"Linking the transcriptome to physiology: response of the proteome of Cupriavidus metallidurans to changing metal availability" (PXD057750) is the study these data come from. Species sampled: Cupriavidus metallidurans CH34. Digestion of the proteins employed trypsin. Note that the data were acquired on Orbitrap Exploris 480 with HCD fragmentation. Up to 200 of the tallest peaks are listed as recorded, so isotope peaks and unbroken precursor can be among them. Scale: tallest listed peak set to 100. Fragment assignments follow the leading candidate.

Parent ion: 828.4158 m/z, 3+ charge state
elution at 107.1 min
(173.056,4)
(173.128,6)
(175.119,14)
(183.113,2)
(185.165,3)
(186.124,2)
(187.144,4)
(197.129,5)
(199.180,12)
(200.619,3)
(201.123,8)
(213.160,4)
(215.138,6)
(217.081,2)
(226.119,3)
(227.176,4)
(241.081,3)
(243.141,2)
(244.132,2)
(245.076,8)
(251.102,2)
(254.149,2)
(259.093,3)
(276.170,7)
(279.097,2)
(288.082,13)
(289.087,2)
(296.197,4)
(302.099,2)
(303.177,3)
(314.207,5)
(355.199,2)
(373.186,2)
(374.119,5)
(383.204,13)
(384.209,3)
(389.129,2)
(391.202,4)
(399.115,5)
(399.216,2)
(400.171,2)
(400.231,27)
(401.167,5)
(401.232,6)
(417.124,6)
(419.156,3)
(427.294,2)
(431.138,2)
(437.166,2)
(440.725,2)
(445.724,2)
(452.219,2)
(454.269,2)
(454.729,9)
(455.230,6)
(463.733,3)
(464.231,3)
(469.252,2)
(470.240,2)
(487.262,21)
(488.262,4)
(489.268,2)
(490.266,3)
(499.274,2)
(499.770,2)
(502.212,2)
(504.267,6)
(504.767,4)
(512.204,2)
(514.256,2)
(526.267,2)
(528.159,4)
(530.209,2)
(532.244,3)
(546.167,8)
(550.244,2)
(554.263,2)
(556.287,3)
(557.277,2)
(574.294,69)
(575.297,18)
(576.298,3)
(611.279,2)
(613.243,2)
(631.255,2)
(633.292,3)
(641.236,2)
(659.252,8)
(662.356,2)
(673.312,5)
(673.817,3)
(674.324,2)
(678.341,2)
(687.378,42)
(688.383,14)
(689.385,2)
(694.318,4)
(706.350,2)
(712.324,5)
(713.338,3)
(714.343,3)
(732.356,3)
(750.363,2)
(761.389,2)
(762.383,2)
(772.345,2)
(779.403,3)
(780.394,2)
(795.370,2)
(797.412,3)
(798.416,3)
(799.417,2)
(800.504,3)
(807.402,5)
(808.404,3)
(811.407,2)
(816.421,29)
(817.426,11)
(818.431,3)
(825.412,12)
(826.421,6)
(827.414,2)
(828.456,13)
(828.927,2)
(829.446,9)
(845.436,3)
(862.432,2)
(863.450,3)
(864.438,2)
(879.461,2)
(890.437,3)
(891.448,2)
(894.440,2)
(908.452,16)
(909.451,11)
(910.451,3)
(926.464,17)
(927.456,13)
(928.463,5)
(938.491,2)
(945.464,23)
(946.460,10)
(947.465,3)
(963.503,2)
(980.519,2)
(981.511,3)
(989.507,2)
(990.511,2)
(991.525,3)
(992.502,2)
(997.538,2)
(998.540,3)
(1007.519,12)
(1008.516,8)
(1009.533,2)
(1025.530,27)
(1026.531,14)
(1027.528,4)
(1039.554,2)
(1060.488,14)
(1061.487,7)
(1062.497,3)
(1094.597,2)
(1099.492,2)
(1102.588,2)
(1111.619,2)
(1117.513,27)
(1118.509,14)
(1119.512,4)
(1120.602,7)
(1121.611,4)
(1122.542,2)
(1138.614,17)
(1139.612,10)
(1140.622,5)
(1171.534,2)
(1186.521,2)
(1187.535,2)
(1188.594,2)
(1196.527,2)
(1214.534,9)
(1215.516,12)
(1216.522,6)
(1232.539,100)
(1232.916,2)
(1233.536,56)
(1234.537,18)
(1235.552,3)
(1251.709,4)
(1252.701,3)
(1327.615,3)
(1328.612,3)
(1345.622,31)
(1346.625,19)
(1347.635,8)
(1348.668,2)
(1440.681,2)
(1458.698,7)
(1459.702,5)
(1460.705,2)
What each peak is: 175.119 y1 +R, 303.177 y3 +GA, 400.231 y4 +P, 200.619 y4^2, 487.262 y5 +S, 244.132 y5^2, 574.294 y6 +S, 687.378 y7 +I, 816.421 y8 +E, 945.464 y9 +E, 1060.488 y10 +D, 1117.513 y11 +G, 1232.539 y12 +N[Deamidated], 1345.622 y13 +I, 673.312 y13^2, 1458.698 y14 +L, 276.170 b2 +FK, 391.202 b3 +D, 554.263 b4 +Y, 611.279 b5 +G, 712.324 b6 +T, 825.412 b7 +L, 926.464 b8 +T, 463.733 b8^2, 1025.530 b9 +V, 1138.614 b10 +L, 1251.709 b11 +I, 383.204 y4-NH3, 469.252 y5-H2O, 470.240 y5-NH3, 556.287 y6-H2O, 927.456 y9-H2O, 464.231 y9-H2O^2, 1099.492 y11-H2O, 1214.534 y12-H2O, 1215.516 y12-NH3, 1327.615 y13-H2O, 373.186 b3-H2O, 694.318 b6-H2O, 807.402 b7-H2O, 908.452 b8-H2O, 454.729 b8-H2O^2, 1007.519 b9-H2O, 504.267 b9-H2O^2, 1120.602 b10-H2O, 526.267 a4, 997.538 a9, 173.056 N[Deamidated]G internal, 173.128 TV-CO internal, 183.113 TV-H2O internal, 185.165 VL-CO internal, 187.144 TL-CO internal, 197.129 TL-H2O internal, 199.180 LI-CO internal, 201.123 TV internal, 213.160 VL internal, 215.138 TL internal, 217.081 DE-CO internal, 226.119 PGA internal, 227.176 LI internal, 241.081 EE-H2O internal, 245.076 DE internal, 251.102 DY-CO internal, 259.093 EE internal, 279.097 DY internal, 288.082 N[Deamidated]GD internal, 296.197 LTV-H2O internal, 302.099 GDE internal, 314.207 LTV internal, 374.119 DEE internal, 401.167 IN[Deamidated]GD internal, 417.124 N[Deamidated]GDE internal, 427.294 LTVL internal, 431.138 GDEE internal, 437.166 DYGT internal, 289.087 N[Deamidated]GD internal M+1, 384.209 y4-NH3 M+1, 401.232 y4 M+1, 455.230 b8-H2O^2 M+1, 488.262 y5 M+1, 489.268 y5 M+2, 504.767 b9-H2O^2 M+1, 575.297 y6 M+1, 576.298 y6 M+2, 673.817 y13^2 M+1, 674.324 y13^2 M+2, 688.383 y7 M+1, 689.385 y7 M+2, 808.404 b7-H2O M+1, 817.426 y8 M+1, 818.431 y8 M+2, 826.421 b7 M+1, 909.451 b8-H2O M+1, 910.451 b8-H2O M+2, 928.463 y9-H2O M+1, 946.460 y9 M+1, 947.465 y9 M+2, 1008.516 b9-H2O M+1, 1026.531 b9 M+1, 1027.528 b9 M+2, 1061.487 y10 M+1, 1062.497 y10 M+2, 1118.509 y11 M+1, 1119.512 y11 M+2, 1121.611 b10-H2O M+1, 1139.612 b10 M+1, 1140.622 b10 M+2, 1216.522 y12-NH3 M+1, 1233.536 y12 M+1, 1234.537 y12 M+2, 1328.612 y13-H2O M+1, 1346.625 y13 M+1, 1347.635 y13 M+2, 1459.702 y14 M+1, 1460.705 y14 M+2
Rank 1: FKDYGTLTVLIN[Deamidated]GDEEISSPGAR (prob. 99%)
Mods: deamidation on N12
Precursor error: +1.1 ppm
Explained intensity: 83%
Backbone bonds with an ion: 20 of 22
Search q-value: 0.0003
Species: Cupriavidus metallidurans
Order not shown by the fragments: F1-K2, G21-A22